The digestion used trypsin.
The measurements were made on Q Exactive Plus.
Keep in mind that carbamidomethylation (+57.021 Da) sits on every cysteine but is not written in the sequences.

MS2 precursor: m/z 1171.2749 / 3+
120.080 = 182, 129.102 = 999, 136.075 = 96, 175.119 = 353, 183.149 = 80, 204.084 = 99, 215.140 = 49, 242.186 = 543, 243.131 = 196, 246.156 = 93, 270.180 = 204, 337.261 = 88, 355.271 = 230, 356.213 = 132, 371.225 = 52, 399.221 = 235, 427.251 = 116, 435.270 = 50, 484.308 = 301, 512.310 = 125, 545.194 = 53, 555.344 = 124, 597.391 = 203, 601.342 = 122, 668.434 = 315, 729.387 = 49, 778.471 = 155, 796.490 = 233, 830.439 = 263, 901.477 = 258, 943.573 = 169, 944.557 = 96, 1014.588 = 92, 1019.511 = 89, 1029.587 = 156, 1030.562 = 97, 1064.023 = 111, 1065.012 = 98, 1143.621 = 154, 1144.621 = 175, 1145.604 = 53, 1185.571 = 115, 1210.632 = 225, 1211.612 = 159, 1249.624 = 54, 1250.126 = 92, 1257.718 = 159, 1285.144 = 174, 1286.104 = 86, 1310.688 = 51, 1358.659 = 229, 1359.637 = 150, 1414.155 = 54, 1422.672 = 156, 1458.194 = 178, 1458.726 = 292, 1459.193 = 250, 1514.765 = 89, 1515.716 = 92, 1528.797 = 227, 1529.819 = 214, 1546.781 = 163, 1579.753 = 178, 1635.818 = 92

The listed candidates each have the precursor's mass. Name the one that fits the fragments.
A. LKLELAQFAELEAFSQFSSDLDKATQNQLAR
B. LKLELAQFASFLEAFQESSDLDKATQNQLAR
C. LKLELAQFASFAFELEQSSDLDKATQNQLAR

Which one? A, LKLELAQFAELEAFSQFSSDLDKATQNQLAR.

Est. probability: 0.99
Fragment matches: 120.080 [F immonium] | 175.119 [y1] | 215.140 [int(LE-28)] | 242.186 [b2] | 243.131 [int(LE)] | 246.156 [y2] | 337.261 [b3-18] | 355.271 [b3] | 427.251 [int(LELA)] | 484.308 [b4] | 597.391 [b5] | 601.342 [y5] | 668.434 [b6] | 729.387 [y6] | 778.471 [b7-18] | 796.490 [b7] | 830.439 [y7] | 901.477 [y8] | 943.573 [b8] | 1014.588 [b9] | 1019.511 [y18-18^2] | 1029.587 [y9] | 1064.023 [y19^2] | 1143.621 [b10] | 1144.621 [y10] | 1249.624 [y22^2] | 1250.126 [y22^2 13C] | 1285.144 [y23^2] | 1358.659 [y24^2] | 1414.155 [y25-17^2] | 1422.672 [y25^2] | 1458.194 [y26^2] | 1514.765 [y27^2] | 1528.797 [y14-18] | 1546.781 [y14] | 1635.818 [y29^2]